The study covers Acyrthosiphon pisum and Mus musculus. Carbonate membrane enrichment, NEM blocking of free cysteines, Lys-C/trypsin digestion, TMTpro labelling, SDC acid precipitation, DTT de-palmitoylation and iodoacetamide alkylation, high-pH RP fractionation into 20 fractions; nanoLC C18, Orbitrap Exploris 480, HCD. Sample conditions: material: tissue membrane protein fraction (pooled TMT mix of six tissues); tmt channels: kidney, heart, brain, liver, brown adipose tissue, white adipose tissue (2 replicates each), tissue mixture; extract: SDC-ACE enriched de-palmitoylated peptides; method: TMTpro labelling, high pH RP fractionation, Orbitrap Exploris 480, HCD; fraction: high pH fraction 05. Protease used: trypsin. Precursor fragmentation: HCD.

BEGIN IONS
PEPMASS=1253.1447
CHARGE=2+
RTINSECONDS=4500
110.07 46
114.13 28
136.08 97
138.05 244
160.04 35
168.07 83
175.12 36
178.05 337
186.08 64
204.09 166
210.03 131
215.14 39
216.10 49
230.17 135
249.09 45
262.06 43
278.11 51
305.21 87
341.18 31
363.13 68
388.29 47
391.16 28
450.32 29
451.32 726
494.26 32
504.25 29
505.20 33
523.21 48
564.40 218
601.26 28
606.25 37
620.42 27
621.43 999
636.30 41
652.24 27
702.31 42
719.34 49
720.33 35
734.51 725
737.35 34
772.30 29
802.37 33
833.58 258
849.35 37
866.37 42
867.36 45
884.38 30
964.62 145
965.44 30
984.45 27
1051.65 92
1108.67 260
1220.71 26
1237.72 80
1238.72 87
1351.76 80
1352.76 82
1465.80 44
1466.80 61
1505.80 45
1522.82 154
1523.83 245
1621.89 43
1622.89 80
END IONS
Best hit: LTGSYNTM(+15.99)VGNNEGSMVLGLK(+304.21)
P(correct): 0.90
Modifications: oxidation on M8 and a TMTpro tag on K21
Molecular formula: C100[13C]7H178N26[15N]2O36S2
Explained intensity: 74%
Backbone bonds with an ion: 16 of 20
Measured neutral mass: 2504.275 Da
Stretches of unproven order: L1-T2, G3-N6
Assigned peaks:
m/z 451.32: y1
m/z 564.40: y2
m/z 621.43: y3
m/z 734.51: y4
m/z 833.58: y5
m/z 964.62: y6
m/z 1051.65: y7
m/z 1108.67: y8
m/z 1237.72: y9
m/z 1351.76: y10
m/z 1465.80: y11
m/z 1522.82: y12
m/z 1621.89: y13
m/z 215.14: b2
m/z 636.30: b6
m/z 737.35: b7
m/z 884.38: b8
m/z 1505.80: y12-NH3
m/z 341.18: b4-H2O
m/z 504.25: b5-H2O
m/z 719.34: b7-H2O
m/z 720.33: b7-NH3
m/z 866.37: b8-H2O
m/z 867.36: b8-NH3
m/z 965.44: b9-H2O
m/z 216.10: int NT
m/z 249.09: int TM(+15.99)
m/z 278.11: int YN
m/z 363.13: int NTM(+15.99)
m/z 136.08: Y immonium
m/z 305.21: cleaved tag
m/z 1238.72: y9 isotope
m/z 1352.76: y10 isotope
m/z 1466.80: y11 isotope
m/z 1523.83: y12 isotope
m/z 1622.89: y13 isotope